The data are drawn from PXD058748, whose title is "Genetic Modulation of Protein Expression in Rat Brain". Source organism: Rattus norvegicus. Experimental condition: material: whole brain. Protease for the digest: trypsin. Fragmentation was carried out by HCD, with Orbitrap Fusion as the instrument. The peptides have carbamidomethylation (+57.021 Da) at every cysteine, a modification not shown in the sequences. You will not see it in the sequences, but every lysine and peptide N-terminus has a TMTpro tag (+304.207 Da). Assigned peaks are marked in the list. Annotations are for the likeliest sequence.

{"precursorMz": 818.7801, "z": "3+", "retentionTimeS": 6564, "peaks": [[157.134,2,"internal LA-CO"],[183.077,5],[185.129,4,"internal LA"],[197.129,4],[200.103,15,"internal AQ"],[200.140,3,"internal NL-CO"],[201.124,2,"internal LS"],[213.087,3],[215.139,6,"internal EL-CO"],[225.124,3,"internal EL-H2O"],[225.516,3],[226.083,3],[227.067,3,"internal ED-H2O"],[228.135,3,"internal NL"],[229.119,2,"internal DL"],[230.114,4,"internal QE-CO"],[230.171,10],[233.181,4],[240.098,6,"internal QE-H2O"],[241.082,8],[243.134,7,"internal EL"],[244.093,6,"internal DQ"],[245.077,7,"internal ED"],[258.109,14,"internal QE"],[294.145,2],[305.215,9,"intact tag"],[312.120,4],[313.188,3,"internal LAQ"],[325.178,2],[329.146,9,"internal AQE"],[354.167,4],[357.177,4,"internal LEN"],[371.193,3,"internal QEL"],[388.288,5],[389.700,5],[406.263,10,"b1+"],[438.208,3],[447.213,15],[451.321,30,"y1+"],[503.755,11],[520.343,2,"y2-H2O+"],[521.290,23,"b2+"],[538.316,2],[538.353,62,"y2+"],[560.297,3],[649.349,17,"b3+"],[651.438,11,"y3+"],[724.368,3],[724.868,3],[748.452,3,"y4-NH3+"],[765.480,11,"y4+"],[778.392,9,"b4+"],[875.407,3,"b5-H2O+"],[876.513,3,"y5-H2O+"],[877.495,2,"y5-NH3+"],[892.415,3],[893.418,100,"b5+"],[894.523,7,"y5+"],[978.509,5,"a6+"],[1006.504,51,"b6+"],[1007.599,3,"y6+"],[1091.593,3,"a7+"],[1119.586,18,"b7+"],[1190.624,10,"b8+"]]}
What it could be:
1. TDQEDLLAQELENLSK (confidence 0.99)
Modified residues: only the fixed ones; Calculated monoisotopic mass: 2453.3146 Da; Mass error: +1.6 ppm; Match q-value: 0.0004; Protein match: 3',5'-cyclic-AMP phosphodiesterase 4A (Pde4a, P54748); Protein's organism: Rattus norvegicus; Measured neutral mass: 2453.318 Da; Order not fixed by the main ion series: Q9-E10